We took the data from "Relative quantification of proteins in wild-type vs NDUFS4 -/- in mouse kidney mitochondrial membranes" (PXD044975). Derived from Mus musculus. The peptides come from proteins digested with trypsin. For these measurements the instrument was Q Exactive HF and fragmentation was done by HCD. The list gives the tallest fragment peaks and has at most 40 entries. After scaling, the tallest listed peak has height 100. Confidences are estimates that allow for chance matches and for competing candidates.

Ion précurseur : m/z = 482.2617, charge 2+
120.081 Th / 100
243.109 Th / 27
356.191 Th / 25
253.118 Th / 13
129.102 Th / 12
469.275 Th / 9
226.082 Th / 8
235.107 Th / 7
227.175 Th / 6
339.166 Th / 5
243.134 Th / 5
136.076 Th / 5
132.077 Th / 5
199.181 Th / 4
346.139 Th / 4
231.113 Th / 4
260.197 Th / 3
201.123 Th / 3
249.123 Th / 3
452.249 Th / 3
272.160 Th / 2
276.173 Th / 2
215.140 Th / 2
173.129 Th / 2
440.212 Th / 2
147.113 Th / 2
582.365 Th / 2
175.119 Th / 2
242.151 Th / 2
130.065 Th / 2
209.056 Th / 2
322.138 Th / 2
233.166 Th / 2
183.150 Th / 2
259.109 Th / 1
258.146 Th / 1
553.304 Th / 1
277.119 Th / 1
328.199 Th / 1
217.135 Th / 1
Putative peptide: NQLLLEFS, high
Modified residues: none
Elemental formula: C44H70N10O14
Calculated mass: 962.5073 Da
Error: +1.6 ppm
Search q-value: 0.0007
Neutral mass: 962.509 Da
Peptide ends: one end was not made by the enzyme
Ions assigned:
253.118,y2
243.109,b2
356.191,b3
469.275,b4
582.365,b5
235.107,y2-H2O
226.082,b2-NH3
339.166,b3-NH3
452.249,b4-NH3
328.199,a3
199.181,int. LL-CO
215.140,int. LE-CO
227.175,int. LL
242.151,int. QL
243.134,int. LE
249.123,int. EF-CO
259.109,int. EF-H2O
277.119,int. EF
120.081,imm F